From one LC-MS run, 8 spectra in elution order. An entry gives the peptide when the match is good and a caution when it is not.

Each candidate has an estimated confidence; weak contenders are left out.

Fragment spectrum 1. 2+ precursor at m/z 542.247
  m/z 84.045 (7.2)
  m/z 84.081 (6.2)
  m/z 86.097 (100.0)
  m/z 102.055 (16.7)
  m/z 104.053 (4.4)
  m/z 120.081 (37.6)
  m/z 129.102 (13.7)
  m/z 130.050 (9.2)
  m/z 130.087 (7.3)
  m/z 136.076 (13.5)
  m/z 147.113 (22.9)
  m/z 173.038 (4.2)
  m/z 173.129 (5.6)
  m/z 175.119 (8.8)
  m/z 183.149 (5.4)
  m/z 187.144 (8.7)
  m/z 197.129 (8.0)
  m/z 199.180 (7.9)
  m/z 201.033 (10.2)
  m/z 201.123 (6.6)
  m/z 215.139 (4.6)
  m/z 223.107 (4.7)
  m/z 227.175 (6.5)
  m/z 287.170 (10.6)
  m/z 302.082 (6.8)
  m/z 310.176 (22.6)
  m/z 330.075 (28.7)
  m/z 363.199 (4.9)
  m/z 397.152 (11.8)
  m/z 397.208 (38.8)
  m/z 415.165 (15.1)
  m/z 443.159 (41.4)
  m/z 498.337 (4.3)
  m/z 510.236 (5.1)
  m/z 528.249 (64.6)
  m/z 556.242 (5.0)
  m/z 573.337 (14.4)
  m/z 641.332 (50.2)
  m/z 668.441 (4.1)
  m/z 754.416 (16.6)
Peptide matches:
1. C[Pyro-carbamidomethyl]GELLMSYK - 0.75
Peak annotations:
  m/z 84.045 (7.2) (Imm-E-H2O)
  m/z 84.081 (6.2) (Imm-K-NH3)
  m/z 86.097 (100.0) (Imm-L/I)
  m/z 102.055 (16.7) (Imm-E)
  m/z 104.053 (4.4) (Imm-M)
  m/z 120.081 (37.6) (none)
  m/z 129.102 (13.7) (y1-H2O)
  m/z 130.050 (9.2) (none)
  m/z 130.087 (7.3) (y1-NH3)
  m/z 136.076 (13.5) (Imm-Y)
  m/z 147.113 (22.9) (y1)
  m/z 173.038 (4.2) (a2)
  m/z 173.129 (5.6) (none)
  m/z 175.119 (8.8) (none)
  m/z 183.149 (5.4) (none)
  m/z 187.144 (8.7) (none)
  m/z 197.129 (8.0) (none)
  m/z 199.180 (7.9) (internal LL-CO)
  m/z 201.033 (10.2) (b2)
  m/z 201.123 (6.6) (none)
  m/z 215.139 (4.6) (none)
  m/z 223.107 (4.7) (none)
  m/z 227.175 (6.5) (internal LL)
  m/z 287.170 (10.6) (none)
  m/z 302.082 (6.8) (a3)
  m/z 310.176 (22.6) (y2)
  m/z 330.075 (28.7) (b3)
  m/z 363.199 (4.9) (none)
  m/z 397.152 (11.8) (none)
  m/z 397.208 (38.8) (y3)
  m/z 415.165 (15.1) (a4)
  m/z 443.159 (41.4) (b4)
  m/z 498.337 (4.3) (none)
  m/z 510.236 (5.1) (y4-H2O)
  m/z 528.249 (64.6) (y4)
  m/z 556.242 (5.0) (b5)
  m/z 573.337 (14.4) (none)
  m/z 641.332 (50.2) (y5)
  m/z 668.441 (4.1) (none)
  m/z 754.416 (16.6) (y6)

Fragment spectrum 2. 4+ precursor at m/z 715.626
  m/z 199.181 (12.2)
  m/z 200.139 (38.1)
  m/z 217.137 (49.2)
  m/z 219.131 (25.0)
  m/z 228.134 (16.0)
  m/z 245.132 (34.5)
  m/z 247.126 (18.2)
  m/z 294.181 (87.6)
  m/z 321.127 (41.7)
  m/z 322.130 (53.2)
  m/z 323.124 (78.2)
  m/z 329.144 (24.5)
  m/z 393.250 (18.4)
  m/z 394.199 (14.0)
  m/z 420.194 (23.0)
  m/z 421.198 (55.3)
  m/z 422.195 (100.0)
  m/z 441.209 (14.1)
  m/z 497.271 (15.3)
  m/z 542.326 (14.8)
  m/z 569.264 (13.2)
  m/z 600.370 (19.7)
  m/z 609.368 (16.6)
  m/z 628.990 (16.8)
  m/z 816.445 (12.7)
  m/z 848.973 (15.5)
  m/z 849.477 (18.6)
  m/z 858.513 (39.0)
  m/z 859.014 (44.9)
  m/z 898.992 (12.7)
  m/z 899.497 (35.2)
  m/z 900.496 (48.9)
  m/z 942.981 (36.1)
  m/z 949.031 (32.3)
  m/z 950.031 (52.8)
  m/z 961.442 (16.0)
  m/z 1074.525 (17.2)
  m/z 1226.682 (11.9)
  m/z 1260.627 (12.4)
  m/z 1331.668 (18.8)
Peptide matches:
1. NITSVLAQFPSQQIASVIDTHAASMTK picked at isotope +1 - 0.60
Peak annotations:
  m/z 199.181 (12.2) (none)
  m/z 200.139 (38.1) (a2)
  m/z 217.137 (49.2) (none)
  m/z 219.131 (25.0) (none)
  m/z 228.134 (16.0) (b2)
  m/z 245.132 (34.5) (none)
  m/z 247.126 (18.2) (none)
  m/z 294.181 (87.6) (none)
  m/z 321.127 (41.7) (none)
  m/z 322.130 (53.2) (none)
  m/z 323.124 (78.2) (none)
  m/z 329.144 (24.5) (none)
  m/z 393.250 (18.4) (none)
  m/z 394.199 (14.0) (none)
  m/z 420.194 (23.0) (none)
  m/z 421.198 (55.3) (none)
  m/z 422.195 (100.0) (none)
  m/z 441.209 (14.1) (none)
  m/z 497.271 (15.3) (b5-H2O)
  m/z 542.326 (14.8) (none)
  m/z 569.264 (13.2) (none)
  m/z 600.370 (19.7) (none)
  m/z 609.368 (16.6) (none)
  m/z 628.990 (16.8) (y18^3+)
  m/z 816.445 (12.7) (none)
  m/z 848.973 (15.5) (none)
  m/z 849.477 (18.6) (none)
  m/z 858.513 (39.0) (none)
  m/z 859.014 (44.9) (none)
  m/z 898.992 (12.7) (none)
  m/z 899.497 (35.2) (none)
  m/z 900.496 (48.9) (none)
  m/z 942.981 (36.1) (y18^2+)
  m/z 949.031 (32.3) (none)
  m/z 950.031 (52.8) (none)
  m/z 961.442 (16.0) (y9)
  m/z 1074.525 (17.2) (y10)
  m/z 1226.682 (11.9) (none)
  m/z 1260.627 (12.4) (y12)
  m/z 1331.668 (18.8) (y13)

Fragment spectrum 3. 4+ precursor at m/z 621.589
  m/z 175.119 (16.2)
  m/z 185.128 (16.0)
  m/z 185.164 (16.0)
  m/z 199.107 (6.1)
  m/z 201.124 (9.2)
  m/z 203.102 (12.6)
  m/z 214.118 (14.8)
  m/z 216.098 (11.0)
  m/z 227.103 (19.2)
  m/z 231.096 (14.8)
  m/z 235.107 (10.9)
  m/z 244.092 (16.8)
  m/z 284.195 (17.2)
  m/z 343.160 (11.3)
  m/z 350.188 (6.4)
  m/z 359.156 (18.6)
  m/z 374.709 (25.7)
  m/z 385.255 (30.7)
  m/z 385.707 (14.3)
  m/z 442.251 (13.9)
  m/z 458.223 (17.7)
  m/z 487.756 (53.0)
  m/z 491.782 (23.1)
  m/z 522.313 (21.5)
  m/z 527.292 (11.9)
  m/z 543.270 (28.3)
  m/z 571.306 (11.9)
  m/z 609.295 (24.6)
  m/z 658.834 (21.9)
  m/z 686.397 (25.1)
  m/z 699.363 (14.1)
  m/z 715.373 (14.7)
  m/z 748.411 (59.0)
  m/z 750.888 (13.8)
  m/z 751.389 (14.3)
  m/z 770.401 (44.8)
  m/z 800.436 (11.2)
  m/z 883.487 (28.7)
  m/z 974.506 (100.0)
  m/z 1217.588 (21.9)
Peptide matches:
1. TEQVIQALVALVNEPEPEHPLR picked at isotope +1 - 0.99
Peak annotations:
  m/z 175.119 (16.2) (y1)
  m/z 185.128 (16.0) (internal AL)
  m/z 185.164 (16.0) (none)
  m/z 199.107 (6.1) (internal EP-CO)
  m/z 201.124 (9.2) (none)
  m/z 203.102 (12.6) (a2)
  m/z 214.118 (14.8) (internal VN)
  m/z 216.098 (11.0) (internal NE-CO)
  m/z 227.103 (19.2) (internal EP)
  m/z 231.096 (14.8) (b2)
  m/z 235.107 (10.9) (none)
  m/z 244.092 (16.8) (internal NE)
  m/z 284.195 (17.2) (internal ALV)
  m/z 343.160 (11.3) (internal VNE)
  m/z 350.188 (6.4) (none)
  m/z 359.156 (18.6) (b3)
  m/z 374.709 (25.7) (y6^2+)
  m/z 385.255 (30.7) (y3)
  m/z 385.707 (14.3) (none)
  m/z 442.251 (13.9) (none)
  m/z 458.223 (17.7) (b4)
  m/z 487.756 (53.0) (y8^2+)
  m/z 491.782 (23.1) (none)
  m/z 522.313 (21.5) (y4)
  m/z 527.292 (11.9) (none)
  m/z 543.270 (28.3) (y9-H2O^2+)
  m/z 571.306 (11.9) (b5)
  m/z 609.295 (24.6) (y10^2+)
  m/z 658.834 (21.9) (y11^2+)
  m/z 686.397 (25.1) (none)
  m/z 699.363 (14.1) (b6)
  m/z 715.373 (14.7) (y12^2+)
  m/z 748.411 (59.0) (y6)
  m/z 750.888 (13.8) (y13^2+)
  m/z 751.389 (14.3) (y13^2+ isotope)
  m/z 770.401 (44.8) (b7)
  m/z 800.436 (11.2) (y14^2+)
  m/z 883.487 (28.7) (b8)
  m/z 974.506 (100.0) (y8)
  m/z 1217.588 (21.9) (y10)

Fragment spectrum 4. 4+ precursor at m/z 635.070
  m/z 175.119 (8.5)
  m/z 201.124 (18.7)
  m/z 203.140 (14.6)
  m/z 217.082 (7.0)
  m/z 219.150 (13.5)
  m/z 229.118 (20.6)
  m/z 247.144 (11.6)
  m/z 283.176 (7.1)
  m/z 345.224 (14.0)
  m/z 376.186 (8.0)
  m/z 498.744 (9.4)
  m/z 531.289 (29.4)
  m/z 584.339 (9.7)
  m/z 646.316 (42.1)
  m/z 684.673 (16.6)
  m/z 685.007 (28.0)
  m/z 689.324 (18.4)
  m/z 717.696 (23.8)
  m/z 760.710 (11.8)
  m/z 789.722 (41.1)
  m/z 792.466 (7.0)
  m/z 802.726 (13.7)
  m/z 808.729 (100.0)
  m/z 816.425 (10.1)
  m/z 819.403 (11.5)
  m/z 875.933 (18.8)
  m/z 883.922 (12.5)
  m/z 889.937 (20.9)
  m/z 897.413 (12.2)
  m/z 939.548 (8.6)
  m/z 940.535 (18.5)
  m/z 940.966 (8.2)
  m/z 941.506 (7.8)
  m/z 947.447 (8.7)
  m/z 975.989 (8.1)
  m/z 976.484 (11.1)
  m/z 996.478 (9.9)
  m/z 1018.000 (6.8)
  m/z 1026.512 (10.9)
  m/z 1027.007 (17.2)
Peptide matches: unknown

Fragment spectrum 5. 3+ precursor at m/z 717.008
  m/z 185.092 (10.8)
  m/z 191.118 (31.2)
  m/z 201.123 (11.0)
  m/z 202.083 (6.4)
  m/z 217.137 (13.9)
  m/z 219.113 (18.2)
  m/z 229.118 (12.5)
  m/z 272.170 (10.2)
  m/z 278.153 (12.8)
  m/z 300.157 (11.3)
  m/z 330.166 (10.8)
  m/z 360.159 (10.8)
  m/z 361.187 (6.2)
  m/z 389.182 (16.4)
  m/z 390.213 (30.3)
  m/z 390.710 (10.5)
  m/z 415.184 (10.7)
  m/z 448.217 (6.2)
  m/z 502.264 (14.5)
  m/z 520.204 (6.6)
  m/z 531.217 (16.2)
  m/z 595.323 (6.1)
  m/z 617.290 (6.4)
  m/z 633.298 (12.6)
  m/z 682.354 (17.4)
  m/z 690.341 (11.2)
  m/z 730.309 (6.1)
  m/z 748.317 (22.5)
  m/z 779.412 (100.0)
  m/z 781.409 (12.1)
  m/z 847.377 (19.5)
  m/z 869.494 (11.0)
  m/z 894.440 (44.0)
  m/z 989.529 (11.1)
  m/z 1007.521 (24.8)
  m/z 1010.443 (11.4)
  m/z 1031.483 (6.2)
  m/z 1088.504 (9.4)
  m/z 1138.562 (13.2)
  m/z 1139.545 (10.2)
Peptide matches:
1. AFDDALDVYMLDPSGFIMK picked at isotope +1 - 0.99
Peak annotations:
  m/z 185.092 (10.8) (internal PS)
  m/z 191.118 (31.2) (a2)
  m/z 201.123 (11.0) (internal LD-CO)
  m/z 202.083 (6.4) (none)
  m/z 217.137 (13.9) (none)
  m/z 219.113 (18.2) (b2)
  m/z 229.118 (12.5) (internal LD)
  m/z 272.170 (10.2) (none)
  m/z 278.153 (12.8) (y2)
  m/z 300.157 (11.3) (internal DAL)
  m/z 330.166 (10.8) (none)
  m/z 360.159 (10.8) (internal MLD)
  m/z 361.187 (6.2) (none)
  m/z 389.182 (16.4) (internal PSGF)
  m/z 390.213 (30.3) (y7^2+)
  m/z 390.710 (10.5) (none)
  m/z 415.184 (10.7) (internal DDAL)
  m/z 448.217 (6.2) (none)
  m/z 502.264 (14.5) (internal PSGFI)
  m/z 520.204 (6.6) (b5)
  m/z 531.217 (16.2) (none)
  m/z 595.323 (6.1) (y5)
  m/z 617.290 (6.4) (none)
  m/z 633.298 (12.6) (b6)
  m/z 682.354 (17.4) (y6)
  m/z 690.341 (11.2) (none)
  m/z 730.309 (6.1) (b7-H2O)
  m/z 748.317 (22.5) (b7)
  m/z 779.412 (100.0) (y7)
  m/z 781.409 (12.1) (none)
  m/z 847.377 (19.5) (b8)
  m/z 869.494 (11.0) (none)
  m/z 894.440 (44.0) (y8)
  m/z 989.529 (11.1) (none)
  m/z 1007.521 (24.8) (y9)
  m/z 1010.443 (11.4) (b9)
  m/z 1031.483 (6.2) (none)
  m/z 1088.504 (9.4) (none)
  m/z 1138.562 (13.2) (y10)
  m/z 1139.545 (10.2) (none)

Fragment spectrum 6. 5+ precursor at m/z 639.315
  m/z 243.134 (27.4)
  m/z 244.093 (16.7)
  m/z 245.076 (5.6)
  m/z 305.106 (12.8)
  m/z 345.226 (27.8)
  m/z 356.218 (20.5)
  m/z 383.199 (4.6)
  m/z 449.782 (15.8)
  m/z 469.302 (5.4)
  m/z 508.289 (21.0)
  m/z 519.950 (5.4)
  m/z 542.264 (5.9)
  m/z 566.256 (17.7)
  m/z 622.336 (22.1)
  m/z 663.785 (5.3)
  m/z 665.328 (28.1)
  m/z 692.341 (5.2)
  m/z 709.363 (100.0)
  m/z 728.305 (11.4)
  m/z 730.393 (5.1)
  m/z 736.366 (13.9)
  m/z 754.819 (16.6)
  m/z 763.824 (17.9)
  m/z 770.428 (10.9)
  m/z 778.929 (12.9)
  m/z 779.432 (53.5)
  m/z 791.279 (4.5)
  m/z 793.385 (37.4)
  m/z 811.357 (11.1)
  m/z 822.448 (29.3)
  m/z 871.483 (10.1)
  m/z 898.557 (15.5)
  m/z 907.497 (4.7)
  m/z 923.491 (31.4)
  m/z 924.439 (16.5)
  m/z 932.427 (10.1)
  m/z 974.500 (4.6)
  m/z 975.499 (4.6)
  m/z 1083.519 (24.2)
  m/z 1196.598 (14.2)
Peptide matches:
1. ELHDAVAGMGTDEEAIIEILC[Carbamidomethyl]TLSNYGIR picked at isotope +2 - 0.99
Peak annotations:
  m/z 243.134 (27.4) (b2)
  m/z 244.093 (16.7) (none)
  m/z 245.076 (5.6) (internal DE)
  m/z 305.106 (12.8) (none)
  m/z 345.226 (27.8) (y3)
  m/z 356.218 (20.5) (internal IIE)
  m/z 383.199 (4.6) (none)
  m/z 449.782 (15.8) (none)
  m/z 469.302 (5.4) (internal IIEI)
  m/z 508.289 (21.0) (y4)
  m/z 519.950 (5.4) (none)
  m/z 542.264 (5.9) (y9^2+)
  m/z 566.256 (17.7) (b5)
  m/z 622.336 (22.1) (y5)
  m/z 663.785 (5.3) (b13^2+)
  m/z 665.328 (28.1) (b6)
  m/z 692.341 (5.2) (y6-NH3)
  m/z 709.363 (100.0) (y6)
  m/z 728.305 (11.4) (b14^2+)
  m/z 730.393 (5.1) (none)
  m/z 736.366 (13.9) (b7)
  m/z 754.819 (16.6) (b15-H2O^2+)
  m/z 763.824 (17.9) (b15^2+)
  m/z 770.428 (10.9) (none)
  m/z 778.929 (12.9) (none)
  m/z 779.432 (53.5) (none)
  m/z 791.279 (4.5) (none)
  m/z 793.385 (37.4) (b8)
  m/z 811.357 (11.1) (b16-H2O^2+)
  m/z 822.448 (29.3) (y7)
  m/z 871.483 (10.1) (none)
  m/z 898.557 (15.5) (none)
  m/z 907.497 (4.7) (none)
  m/z 923.491 (31.4) (y8)
  m/z 924.439 (16.5) (b9)
  m/z 932.427 (10.1) (b18-H2O^2+)
  m/z 974.500 (4.6) (none)
  m/z 975.499 (4.6) (none)
  m/z 1083.519 (24.2) (y9)
  m/z 1196.598 (14.2) (y10)

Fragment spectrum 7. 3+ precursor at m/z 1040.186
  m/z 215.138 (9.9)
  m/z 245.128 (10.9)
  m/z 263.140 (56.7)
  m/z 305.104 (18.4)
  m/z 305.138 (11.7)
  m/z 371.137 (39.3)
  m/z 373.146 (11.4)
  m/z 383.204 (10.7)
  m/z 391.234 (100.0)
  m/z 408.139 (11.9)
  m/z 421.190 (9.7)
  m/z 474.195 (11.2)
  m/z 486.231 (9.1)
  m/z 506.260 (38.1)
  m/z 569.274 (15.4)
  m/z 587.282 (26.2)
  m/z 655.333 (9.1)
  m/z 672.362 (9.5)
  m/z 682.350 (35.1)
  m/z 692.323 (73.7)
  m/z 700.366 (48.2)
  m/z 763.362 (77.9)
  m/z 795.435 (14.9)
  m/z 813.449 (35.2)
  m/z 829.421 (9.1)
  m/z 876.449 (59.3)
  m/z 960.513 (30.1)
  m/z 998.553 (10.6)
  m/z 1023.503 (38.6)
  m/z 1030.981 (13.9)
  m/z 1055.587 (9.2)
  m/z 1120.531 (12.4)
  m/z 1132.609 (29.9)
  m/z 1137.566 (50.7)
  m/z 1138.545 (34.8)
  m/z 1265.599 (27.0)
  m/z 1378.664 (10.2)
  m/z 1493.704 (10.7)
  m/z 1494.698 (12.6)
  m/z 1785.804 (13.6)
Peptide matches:
1. ITWADLIFLC[Carbamidomethyl]VYEDLQNFLAGEDPFK picked at isotope +1 - 0.99
Peak annotations:
  m/z 215.138 (9.9) (b2)
  m/z 245.128 (10.9) (internal PF)
  m/z 263.140 (56.7) (internal VY)
  m/z 305.104 (18.4) (none)
  m/z 305.138 (11.7) (none)
  m/z 371.137 (39.3) (none)
  m/z 373.146 (11.4) (none)
  m/z 383.204 (10.7) (b3-H2O)
  m/z 391.234 (100.0) (y3)
  m/z 408.139 (11.9) (internal YED)
  m/z 421.190 (9.7) (internal FLC[Carbamidomethyl])
  m/z 474.195 (11.2) (internal TWAD)
  m/z 486.231 (9.1) (internal WADL)
  m/z 506.260 (38.1) (y4)
  m/z 569.274 (15.4) (y10^2+)
  m/z 587.282 (26.2) (b5)
  m/z 655.333 (9.1) (none)
  m/z 672.362 (9.5) (none)
  m/z 682.350 (35.1) (b6-H2O)
  m/z 692.323 (73.7) (y6)
  m/z 700.366 (48.2) (b6)
  m/z 763.362 (77.9) (y7)
  m/z 795.435 (14.9) (b7-H2O)
  m/z 813.449 (35.2) (b7)
  m/z 829.421 (9.1) (none)
  m/z 876.449 (59.3) (y8)
  m/z 960.513 (30.1) (b8)
  m/z 998.553 (10.6) (none)
  m/z 1023.503 (38.6) (y9)
  m/z 1030.981 (13.9) (none)
  m/z 1055.587 (9.2) (b9-H2O)
  m/z 1120.531 (12.4) (y10-NH3)
  m/z 1132.609 (29.9) (none)
  m/z 1137.566 (50.7) (y10)
  m/z 1138.545 (34.8) (none)
  m/z 1265.599 (27.0) (y11)
  m/z 1378.664 (10.2) (none)
  m/z 1493.704 (10.7) (y13)
  m/z 1494.698 (12.6) (y13 isotope)
  m/z 1785.804 (13.6) (y15)

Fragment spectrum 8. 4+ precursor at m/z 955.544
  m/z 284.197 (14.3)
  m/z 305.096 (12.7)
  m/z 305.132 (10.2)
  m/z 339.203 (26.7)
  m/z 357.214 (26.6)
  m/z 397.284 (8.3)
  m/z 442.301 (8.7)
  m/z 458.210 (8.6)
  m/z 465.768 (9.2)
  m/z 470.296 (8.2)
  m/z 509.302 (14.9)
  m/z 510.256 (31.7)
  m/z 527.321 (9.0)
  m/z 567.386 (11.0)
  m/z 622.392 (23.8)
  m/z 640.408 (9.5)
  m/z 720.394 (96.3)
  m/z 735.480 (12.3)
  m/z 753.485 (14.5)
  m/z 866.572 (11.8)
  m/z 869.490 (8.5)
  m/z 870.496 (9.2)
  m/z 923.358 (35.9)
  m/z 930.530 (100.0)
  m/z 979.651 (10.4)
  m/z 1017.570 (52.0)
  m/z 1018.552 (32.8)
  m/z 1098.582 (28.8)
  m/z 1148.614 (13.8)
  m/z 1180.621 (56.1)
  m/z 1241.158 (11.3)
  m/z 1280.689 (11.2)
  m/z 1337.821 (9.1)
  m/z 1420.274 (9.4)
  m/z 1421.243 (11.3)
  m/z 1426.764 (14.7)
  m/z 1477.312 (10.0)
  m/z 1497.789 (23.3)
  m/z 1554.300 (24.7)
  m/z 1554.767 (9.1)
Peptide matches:
1. SVIGLGLLILSSALWVFYFLKAFVYSPLPITFDK picked at isotope +1 - 0.90
Peak annotations:
  m/z 284.197 (14.3) (internal IGL)
  m/z 305.096 (12.7) (none)
  m/z 305.132 (10.2) (none)
  m/z 339.203 (26.7) (b4-H2O)
  m/z 357.214 (26.6) (b4)
  m/z 397.284 (8.3) (internal LGLL)
  m/z 442.301 (8.7) (a5)
  m/z 458.210 (8.6) (internal FYF)
  m/z 465.768 (9.2) (y8^2+)
  m/z 470.296 (8.2) (b5)
  m/z 509.302 (14.9) (b6-H2O)
  m/z 510.256 (31.7) (y4)
  m/z 527.321 (9.0) (b6)
  m/z 567.386 (11.0) (none)
  m/z 622.392 (23.8) (b7-H2O)
  m/z 640.408 (9.5) (b7)
  m/z 720.394 (96.3) (y6)
  m/z 735.480 (12.3) (b8-H2O)
  m/z 753.485 (14.5) (b8)
  m/z 866.572 (11.8) (b9)
  m/z 869.490 (8.5) (none)
  m/z 870.496 (9.2) (none)
  m/z 923.358 (35.9) (none)
  m/z 930.530 (100.0) (y8)
  m/z 979.651 (10.4) (b10)
  m/z 1017.570 (52.0) (y9)
  m/z 1018.552 (32.8) (none)
  m/z 1098.582 (28.8) (y18^2+)
  m/z 1148.614 (13.8) (none)
  m/z 1180.621 (56.1) (y10)
  m/z 1241.158 (11.3) (y20^2+)
  m/z 1280.689 (11.2) (none)
  m/z 1337.821 (9.1) (b14)
  m/z 1420.274 (9.4) (y24^2+)
  m/z 1421.243 (11.3) (none)
  m/z 1426.764 (14.7) (y12)
  m/z 1477.312 (10.0) (none)
  m/z 1497.789 (23.3) (y13)
  m/z 1554.300 (24.7) (none)
  m/z 1554.767 (9.1) (none)

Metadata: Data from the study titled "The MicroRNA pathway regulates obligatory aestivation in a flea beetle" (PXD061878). Source organism: Psylliodes chrysocephalus. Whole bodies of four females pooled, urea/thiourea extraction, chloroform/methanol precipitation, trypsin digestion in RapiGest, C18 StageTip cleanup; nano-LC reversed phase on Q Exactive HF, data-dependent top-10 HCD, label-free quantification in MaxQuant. Recorded for this sample: material: whole body, adult females (pool of 4). Digest: trypsin. Which fragmentation method? HCD.